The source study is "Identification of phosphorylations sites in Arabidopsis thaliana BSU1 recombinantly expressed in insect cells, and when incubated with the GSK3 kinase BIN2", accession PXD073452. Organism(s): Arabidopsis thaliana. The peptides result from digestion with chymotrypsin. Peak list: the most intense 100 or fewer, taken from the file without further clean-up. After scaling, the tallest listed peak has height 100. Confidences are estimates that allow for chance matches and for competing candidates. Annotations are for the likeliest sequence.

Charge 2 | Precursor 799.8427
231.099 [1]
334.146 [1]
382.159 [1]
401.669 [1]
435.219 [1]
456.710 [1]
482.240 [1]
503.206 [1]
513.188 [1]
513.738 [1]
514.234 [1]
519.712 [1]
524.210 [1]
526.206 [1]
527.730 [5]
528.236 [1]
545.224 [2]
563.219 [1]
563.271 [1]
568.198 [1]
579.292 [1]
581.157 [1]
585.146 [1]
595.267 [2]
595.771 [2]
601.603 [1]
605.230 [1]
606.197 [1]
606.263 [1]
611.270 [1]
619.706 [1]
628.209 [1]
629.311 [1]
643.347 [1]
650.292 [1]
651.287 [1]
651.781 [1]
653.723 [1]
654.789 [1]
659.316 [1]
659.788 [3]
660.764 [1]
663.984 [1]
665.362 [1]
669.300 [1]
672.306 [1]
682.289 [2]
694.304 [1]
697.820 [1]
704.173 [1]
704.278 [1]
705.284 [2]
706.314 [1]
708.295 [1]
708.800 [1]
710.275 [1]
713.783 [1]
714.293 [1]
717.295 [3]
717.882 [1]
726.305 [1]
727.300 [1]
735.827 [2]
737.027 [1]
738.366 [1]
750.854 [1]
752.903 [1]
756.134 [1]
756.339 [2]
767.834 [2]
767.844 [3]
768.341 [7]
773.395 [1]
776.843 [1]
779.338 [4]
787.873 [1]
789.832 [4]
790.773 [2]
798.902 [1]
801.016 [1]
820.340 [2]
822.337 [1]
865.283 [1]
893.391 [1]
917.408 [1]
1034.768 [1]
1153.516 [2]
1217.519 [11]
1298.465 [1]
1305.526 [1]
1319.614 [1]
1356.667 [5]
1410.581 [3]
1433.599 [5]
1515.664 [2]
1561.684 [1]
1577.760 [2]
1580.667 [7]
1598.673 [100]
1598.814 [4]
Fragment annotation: 382.16: y3 +TDF, 545.22: y4 +Y, 682.29: y5 +H, 779.34: y6 +P, 893.39: y7 +N, 706.31: b5, 820.34: b6 +N, 917.41: b7 +P, 527.73: b8++ +H, 1217.52: b9 +Y, 659.79: b10++ +T, 1433.60: b11 +D, 717.30: b11++, 726.31: y11-H2O++, 401.67: b6-H2O++, 1153.52: b9-CH4SO, 708.30: b11-H2O++, 767.84: precursor-CH4SO++, 1598.67: precursor, 528.24: b8++ M+1, 708.80: b11-H2O++ M+1
Assignment: EIRC[Carbamidomethyl]M[Oxidation]NPHYTDF, probability 0.99
Modified residues: carbamidomethylation on C4 and oxidation on M5
Mass error: +3.4 ppm
Share of listed intensity explained: 61%
Backbone bonds with an ion: 7 of 11
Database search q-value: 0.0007
Cleavage: one end was not made by the enzyme
Stretches of unproven order: E1-M5